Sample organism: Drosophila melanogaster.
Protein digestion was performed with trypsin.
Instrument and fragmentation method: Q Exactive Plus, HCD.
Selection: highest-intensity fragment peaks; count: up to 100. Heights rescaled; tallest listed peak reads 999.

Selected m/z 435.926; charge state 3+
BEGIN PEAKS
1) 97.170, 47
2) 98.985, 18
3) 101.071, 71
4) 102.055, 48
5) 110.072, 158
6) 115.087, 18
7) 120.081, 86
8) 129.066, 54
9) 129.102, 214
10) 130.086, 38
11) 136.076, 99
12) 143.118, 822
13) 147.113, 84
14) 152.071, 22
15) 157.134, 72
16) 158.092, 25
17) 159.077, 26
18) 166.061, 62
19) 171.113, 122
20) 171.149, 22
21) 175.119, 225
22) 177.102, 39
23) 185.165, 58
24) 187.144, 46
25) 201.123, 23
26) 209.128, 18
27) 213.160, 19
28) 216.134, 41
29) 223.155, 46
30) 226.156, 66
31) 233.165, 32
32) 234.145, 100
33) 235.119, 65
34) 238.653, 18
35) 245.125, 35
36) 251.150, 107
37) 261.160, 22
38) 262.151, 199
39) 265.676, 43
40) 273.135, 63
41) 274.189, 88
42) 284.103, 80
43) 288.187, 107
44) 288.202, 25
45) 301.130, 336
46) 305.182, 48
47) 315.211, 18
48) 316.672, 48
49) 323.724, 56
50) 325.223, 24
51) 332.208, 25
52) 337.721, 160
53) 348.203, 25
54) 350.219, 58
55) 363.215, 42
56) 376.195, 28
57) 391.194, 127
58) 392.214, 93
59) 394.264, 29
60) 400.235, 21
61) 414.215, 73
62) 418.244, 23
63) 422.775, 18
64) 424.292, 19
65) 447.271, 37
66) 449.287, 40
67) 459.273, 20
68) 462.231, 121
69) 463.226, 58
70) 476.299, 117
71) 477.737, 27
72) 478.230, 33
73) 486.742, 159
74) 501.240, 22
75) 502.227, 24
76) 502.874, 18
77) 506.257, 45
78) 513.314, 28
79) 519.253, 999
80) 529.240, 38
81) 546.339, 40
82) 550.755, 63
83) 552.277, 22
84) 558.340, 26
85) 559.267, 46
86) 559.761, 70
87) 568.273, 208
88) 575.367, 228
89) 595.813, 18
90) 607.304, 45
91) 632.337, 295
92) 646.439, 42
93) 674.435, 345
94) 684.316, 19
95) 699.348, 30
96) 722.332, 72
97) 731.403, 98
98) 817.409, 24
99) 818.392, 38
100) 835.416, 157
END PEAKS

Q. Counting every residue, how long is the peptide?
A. 12 residues.

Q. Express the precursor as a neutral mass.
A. 1304.756 Da, the result of (m/z minus 1.00728) times 3.

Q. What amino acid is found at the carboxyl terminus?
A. Arginine (R).

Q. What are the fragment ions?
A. 101.071 (GA-CO internal), 102.055 (immonium E), 110.072 (immonium H), 129.066 (GA internal), 158.092 (y1-NH3+), 175.119 (y1+), 185.165 (IV-CO internal), 209.128 (b2-NH3+), 213.160 (IV internal), 223.155 (HI-CO internal), 226.156 (b2+), 235.119 (PH internal), 238.653 (b4++), 245.125 (y2-NH3+), 251.150 (HI internal), 262.151 (y2+), 288.187 (b5++), 316.672 (y6++), 337.721 (b6++), 348.203 (PHI internal), 350.219 (HIV internal), 363.215 (b3+), 391.194 (y3+), 394.264 (b7++), 422.775 (b8++), 447.271 (PHIV internal), 449.287 (b9-H2O++), 459.273 (b4-NH3+), 462.231 (y4+), 476.299 (b4+), 501.240 (y5-H2O+), 502.227 (y5-NH3+), 519.253 (y5+), 546.339 (PHIVV internal), 558.340 (b5-NH3+), 575.367 (b5+), 632.337 (y6+), 646.439 (a6+), 674.435 (b6+), 731.403 (y7+)

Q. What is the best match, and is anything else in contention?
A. KPHIVVIGAESR
Reliability: 0.99
Looks chimeric with: GIYHLDTNSASK/3 at m/z 435.89, with 147.113 (y1+), 171.113 (b2+), 234.145 (y2+), 305.182 (y3+), 392.214 (y4+), 506.257 (y5+), 607.304 (y6+), 699.348 (b6+), 722.332 (y7+), 835.416 (y8+)